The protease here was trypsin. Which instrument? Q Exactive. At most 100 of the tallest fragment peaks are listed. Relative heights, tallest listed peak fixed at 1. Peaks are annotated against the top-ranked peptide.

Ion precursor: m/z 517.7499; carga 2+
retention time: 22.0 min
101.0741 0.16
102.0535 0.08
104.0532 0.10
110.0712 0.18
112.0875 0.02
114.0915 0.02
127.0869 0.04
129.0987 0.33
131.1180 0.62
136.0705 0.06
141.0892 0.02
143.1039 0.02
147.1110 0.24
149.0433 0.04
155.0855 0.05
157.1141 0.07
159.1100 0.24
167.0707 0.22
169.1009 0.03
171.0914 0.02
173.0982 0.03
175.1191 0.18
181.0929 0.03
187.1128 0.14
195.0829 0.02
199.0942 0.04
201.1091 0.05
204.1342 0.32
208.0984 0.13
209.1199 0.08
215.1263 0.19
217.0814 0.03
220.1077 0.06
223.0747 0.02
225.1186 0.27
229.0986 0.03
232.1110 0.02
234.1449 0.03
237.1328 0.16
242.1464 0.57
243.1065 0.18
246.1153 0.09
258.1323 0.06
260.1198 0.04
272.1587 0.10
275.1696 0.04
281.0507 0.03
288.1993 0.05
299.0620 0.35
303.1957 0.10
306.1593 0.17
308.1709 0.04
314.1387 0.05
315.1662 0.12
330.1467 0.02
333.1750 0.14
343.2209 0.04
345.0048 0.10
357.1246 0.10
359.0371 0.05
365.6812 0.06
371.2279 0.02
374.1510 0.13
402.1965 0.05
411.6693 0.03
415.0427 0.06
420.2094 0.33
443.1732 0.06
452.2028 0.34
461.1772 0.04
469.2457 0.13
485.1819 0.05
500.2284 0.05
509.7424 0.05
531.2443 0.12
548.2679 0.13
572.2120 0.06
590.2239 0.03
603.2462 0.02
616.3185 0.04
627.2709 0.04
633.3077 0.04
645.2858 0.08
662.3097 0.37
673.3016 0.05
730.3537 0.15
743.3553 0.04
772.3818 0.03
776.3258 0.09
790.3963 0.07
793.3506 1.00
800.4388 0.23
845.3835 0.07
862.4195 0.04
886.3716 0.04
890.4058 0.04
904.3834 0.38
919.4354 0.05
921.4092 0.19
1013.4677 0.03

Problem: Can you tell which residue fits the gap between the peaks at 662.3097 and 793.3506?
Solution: Gap 131.0409: methionine (M), residue mass 131.0405.

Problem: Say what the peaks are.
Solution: 147.1110 y1 +K | 204.1342 y2 +G | 333.1750 y3 +E | 420.2094 y4 +S | 548.2679 y5 +Q | 662.3097 y6 +N | 793.3506 y7 +M | 921.4092 y8 +Q | 315.1662 y3-H2O | 402.1965 y4-H2O | 531.2443 y5-NH3 | 645.2858 y6-NH3 | 776.3258 y7-NH3 | 904.3834 y8-NH3 | 452.2028 y8-H2O++ | 374.1510 int. QMN | 102.0535 imm. E | 104.0532 imm. M

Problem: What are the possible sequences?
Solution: IQMNQSEGK
Conf.: 99%

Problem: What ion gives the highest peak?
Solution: m/z 793.3506 is assigned as y7, that is, the last 7 residues (MNQSEGK), charge 1+.